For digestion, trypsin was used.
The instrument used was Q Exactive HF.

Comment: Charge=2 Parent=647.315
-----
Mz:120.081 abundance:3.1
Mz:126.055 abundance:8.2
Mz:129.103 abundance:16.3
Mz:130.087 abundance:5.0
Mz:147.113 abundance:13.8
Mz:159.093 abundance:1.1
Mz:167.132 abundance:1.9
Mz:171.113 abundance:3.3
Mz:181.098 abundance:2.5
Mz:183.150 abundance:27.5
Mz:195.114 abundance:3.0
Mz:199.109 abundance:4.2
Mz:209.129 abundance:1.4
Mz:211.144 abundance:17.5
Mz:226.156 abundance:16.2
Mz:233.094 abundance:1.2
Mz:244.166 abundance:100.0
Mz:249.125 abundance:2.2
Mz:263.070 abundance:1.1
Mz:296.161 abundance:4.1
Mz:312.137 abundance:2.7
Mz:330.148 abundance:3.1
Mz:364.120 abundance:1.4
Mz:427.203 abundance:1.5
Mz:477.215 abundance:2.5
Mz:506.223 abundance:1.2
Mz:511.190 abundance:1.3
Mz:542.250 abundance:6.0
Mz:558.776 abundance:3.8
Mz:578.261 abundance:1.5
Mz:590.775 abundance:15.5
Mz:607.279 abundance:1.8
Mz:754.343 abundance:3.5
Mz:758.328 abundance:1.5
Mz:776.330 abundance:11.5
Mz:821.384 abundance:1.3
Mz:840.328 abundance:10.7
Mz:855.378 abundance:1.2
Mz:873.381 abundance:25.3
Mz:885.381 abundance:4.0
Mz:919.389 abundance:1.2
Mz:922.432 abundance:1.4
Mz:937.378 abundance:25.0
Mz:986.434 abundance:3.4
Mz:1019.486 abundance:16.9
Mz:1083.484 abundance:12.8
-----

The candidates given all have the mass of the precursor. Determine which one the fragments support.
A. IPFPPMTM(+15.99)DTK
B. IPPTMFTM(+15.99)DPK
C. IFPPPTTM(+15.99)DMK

B.

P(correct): 0.99
Peak identities: 147.113 y1 | 244.166 y2 | 506.223 y4 | 607.279 y5 | 754.343 y6 | 885.381 y7 | 986.434 y8 | 1083.484 y9 | 542.250 y9^2+ | 590.775 y10^2+ | 211.144 b2 | 129.103 y1-H2O | 130.087 y1-NH3 | 226.156 y2-H2O | 821.384 y7-CH4SO | 922.432 y8-CH4SO | 1019.486 y9-CH4SO | 558.776 y10-CH4SO^2+ | 183.150 a2 | 171.113 int. PT-CO | 181.098 int. PT-H2O | 195.114 int. PP | 199.109 int. PT | 233.094 int. TM | 249.125 int. FT | 263.070 int. M(+15.99)D | 296.161 int. PPT | 312.137 int. PTM-H2O | 330.148 int. PTM | 364.120 int. TM(+15.99)D | 427.203 int. PPTM | 477.215 int. PTMF | 511.190 int. FTM(+15.99)D | 120.081 immonium F